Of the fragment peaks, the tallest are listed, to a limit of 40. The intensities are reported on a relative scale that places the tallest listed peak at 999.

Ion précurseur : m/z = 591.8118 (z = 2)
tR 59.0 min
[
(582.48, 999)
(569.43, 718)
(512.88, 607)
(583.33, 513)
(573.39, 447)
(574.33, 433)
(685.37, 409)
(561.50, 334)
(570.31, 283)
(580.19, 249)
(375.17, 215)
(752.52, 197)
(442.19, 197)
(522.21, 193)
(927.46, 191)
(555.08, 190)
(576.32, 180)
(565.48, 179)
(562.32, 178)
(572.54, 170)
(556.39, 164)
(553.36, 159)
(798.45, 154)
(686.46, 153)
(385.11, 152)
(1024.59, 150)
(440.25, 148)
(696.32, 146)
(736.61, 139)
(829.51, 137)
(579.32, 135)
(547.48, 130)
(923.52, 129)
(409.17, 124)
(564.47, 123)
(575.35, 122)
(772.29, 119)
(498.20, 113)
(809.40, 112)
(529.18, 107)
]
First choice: [Carbamidomethyl]-TPEIYLAYR (prob. 0.85)
Modifications: carbamidomethylation on the N-terminus | Molecular formula: C55H83N13O16 | Monoisotopic mass: 1181.6081 Da | Mass error: +0.8 ppm | Matched intensity: 34% | Bond coverage: 6 of 8 | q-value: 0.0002 | Precursor neutral mass: 1181.609 Da | Order not shown by the fragments: A7-R9
Peak identities: 385.11 [b3] | 409.17 [y3] | 498.20 [b4] | 512.88 [y8++] | 522.21 [y4] | 582.48 [prec-H2O++] | 685.37 [y5] | 686.46 [y5 iso1] | 798.45 [y6] | 927.46 [y7] | 1024.59 [y8]

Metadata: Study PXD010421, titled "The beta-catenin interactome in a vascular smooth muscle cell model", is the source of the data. The origin of the sample is Rattus norvegicus. Sample conditions: strain: A10 (ATCC CRL-1476); material: aortic vascular smooth muscle cells; medium: high glucose DMEM with 10% fetal bovine serum; treatment: rabbit serum control pull-down; extract: immunoprecipitate eluate. The enzyme used for digestion was trypsin. These are CID spectra acquired on LTQ Orbitrap Elite. Expect fragment mass errors of up to 0.5 m/z.